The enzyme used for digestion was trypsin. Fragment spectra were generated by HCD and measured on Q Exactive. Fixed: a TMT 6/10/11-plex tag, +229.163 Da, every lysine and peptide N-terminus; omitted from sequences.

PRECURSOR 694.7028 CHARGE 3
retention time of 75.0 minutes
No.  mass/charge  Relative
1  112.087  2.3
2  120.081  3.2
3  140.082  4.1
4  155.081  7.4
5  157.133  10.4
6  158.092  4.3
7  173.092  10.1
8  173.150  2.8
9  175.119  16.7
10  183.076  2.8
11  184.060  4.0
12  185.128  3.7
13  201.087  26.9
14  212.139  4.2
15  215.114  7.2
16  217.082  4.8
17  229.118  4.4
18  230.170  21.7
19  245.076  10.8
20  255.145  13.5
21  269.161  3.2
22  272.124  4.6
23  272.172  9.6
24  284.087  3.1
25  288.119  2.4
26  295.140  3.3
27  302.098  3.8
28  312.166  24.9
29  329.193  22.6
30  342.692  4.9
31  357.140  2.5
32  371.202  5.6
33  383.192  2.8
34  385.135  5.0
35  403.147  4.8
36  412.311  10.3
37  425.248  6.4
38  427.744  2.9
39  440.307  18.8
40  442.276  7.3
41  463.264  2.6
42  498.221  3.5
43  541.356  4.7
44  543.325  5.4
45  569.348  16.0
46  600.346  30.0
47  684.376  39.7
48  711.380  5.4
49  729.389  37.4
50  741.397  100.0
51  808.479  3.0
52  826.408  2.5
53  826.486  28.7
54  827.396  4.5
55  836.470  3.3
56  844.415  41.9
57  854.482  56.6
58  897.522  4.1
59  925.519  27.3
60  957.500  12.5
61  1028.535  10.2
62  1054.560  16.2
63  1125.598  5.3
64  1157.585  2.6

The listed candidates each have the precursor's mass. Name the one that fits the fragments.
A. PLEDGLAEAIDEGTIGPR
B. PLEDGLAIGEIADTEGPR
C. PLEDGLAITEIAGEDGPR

A, i.e. PLEDGLAEAIDEGTIGPR.

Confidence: confident
Matched peaks:
- 112.087: R-17 immonium
- 155.081: internal GP
- 157.133: internal LA-28
- 158.092: y(1)-17
- 173.092: internal AE-28
- 175.119: y(1)
- 183.076: internal AE-18
- 185.128: internal LA
- 201.087: internal AE
- 217.082: internal ED-28
- 229.118: internal ID
- 230.170: tag ion
- 245.076: internal ED
- 255.145: y(2)-17
- 272.124: internal AEA
- 272.172: y(2)
- 284.087: internal EDG-18
- 288.119: internal EGT
- 302.098: internal EDG
- 312.166: y(3)-17
- 329.193: y(3)
- 403.147: internal DEGT
- 412.311: a(2)
- 425.248: y(4)-17
- 440.307: b(2)
- 442.276: y(4)
- 541.356: a(3)
- 543.325: y(5)
- 569.348: b(3)
- 600.346: y(6)
- 684.376: b(4)
- 711.380: y(7)-18
- 729.389: y(7)
- 741.397: b(5)
- 826.408: y(8)-18
- 826.486: a(6)
- 827.396: y(8)-17
- 836.470: b(6)-18
- 844.415: y(8)
- 854.482: b(6)
- 897.522: a(7)
- 925.519: b(7)
- 957.500: y(9)
- 1028.535: y(10)
- 1054.560: b(8)
- 1125.598: b(9)
- 1157.585: y(11)